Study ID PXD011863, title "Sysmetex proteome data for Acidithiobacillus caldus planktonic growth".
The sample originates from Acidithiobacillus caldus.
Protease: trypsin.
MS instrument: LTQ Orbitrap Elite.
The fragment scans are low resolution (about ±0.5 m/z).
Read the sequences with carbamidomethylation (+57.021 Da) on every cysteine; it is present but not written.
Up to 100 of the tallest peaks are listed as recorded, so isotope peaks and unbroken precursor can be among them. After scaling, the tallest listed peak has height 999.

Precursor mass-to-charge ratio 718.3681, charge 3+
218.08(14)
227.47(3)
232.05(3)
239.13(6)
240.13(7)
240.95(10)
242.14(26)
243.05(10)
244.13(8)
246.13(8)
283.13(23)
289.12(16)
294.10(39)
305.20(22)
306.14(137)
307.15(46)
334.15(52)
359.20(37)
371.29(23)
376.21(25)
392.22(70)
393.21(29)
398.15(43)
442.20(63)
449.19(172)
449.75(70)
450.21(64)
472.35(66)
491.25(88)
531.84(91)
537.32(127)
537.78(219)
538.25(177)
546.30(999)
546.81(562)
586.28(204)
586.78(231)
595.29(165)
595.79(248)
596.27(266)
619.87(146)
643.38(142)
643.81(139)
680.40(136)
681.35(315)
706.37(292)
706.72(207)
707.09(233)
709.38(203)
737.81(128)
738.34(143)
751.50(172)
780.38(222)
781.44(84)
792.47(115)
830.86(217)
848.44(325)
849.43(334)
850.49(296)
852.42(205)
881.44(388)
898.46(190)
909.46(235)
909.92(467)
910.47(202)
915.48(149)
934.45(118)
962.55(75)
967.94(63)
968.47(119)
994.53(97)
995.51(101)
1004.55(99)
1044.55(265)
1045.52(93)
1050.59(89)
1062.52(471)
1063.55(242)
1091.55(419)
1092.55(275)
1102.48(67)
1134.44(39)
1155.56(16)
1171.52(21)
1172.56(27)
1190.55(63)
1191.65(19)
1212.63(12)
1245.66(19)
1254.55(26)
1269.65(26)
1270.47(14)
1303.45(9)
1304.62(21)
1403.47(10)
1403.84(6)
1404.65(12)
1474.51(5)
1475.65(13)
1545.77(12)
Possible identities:
  ELKPGQDFFPLTVNYQEK (90%)
Chemical formula: C100H149N23O30; Intensity explained: 35%; Bond coverage: 7 of 17; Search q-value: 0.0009; Taxon: Acidithiobacillus caldus
Peaks accounted for: y9^2+ = 546.30, b9 = 1062.52, y9 = 1091.55, y7 = 881.44, y5 = 681.35, y9 13C = 1092.55, b9-H2O = 1044.55, b9 13C = 1063.55, y6 = 780.38, b8-NH3 = 898.46, b8 = 915.48, y10^2+ = 619.87, y9-H2O^2+ = 537.32, y8 = 994.53, b9-H2O 13C = 1045.52, b9^2+ = 531.84, y6 13C = 781.44, b11-H2O = 1254.55, b3 = 371.29